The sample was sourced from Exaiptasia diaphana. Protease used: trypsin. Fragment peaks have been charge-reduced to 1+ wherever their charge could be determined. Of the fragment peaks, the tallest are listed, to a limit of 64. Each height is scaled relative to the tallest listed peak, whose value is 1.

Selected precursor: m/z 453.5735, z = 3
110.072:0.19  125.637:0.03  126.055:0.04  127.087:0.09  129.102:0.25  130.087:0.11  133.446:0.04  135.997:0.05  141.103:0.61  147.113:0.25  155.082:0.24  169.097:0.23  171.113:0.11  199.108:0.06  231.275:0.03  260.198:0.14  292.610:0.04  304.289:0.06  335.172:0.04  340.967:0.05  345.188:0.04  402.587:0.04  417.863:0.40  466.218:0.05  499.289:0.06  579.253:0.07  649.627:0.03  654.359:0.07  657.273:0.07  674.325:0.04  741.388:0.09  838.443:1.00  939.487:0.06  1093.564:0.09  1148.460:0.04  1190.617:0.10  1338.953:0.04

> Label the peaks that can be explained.
147.113 is y1 +K, 260.198 is y2 +I, 654.359 is y5 +HQE, 741.388 is y6 +S, 838.443 is y7 +P, 939.487 is y8 +T, 1093.564 is y10 +GP, 1190.617 is y11 +P, 169.097 is b2 +AP, 129.102 is y1-H2O, 130.087 is y1-NH3, 499.289 is y4-H2O, 141.103 is a2, 127.087 is int(PG-CO), 155.082 is int(PG), 171.113 is int(PT-CO), 199.108 is int(PT), 579.253 is int(PSHQE), 110.072 is immonium H

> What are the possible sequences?
APPGPTPSHQEIK
ID confidence: 0.99

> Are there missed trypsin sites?
It has none.